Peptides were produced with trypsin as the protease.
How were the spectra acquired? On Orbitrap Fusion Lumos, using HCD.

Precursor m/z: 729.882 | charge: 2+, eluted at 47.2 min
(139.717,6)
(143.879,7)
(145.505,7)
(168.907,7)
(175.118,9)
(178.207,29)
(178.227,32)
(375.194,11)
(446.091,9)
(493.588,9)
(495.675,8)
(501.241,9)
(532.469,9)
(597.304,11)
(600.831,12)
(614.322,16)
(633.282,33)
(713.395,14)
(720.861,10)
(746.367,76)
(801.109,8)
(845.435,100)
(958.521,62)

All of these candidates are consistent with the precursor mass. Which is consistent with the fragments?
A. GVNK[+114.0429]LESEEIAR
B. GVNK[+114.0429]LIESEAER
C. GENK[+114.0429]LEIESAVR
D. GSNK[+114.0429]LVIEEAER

D = GSNK[+114.0429]LVIEEAER.

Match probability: 0.99
Fragment matches:
m/z 175.118: y1
m/z 375.194: y3
m/z 501.241: b4
m/z 600.831: y9²⁺
m/z 614.322: b5
m/z 633.282: y5
m/z 713.395: b6
m/z 746.367: y6
m/z 845.435: y7
m/z 958.521: y8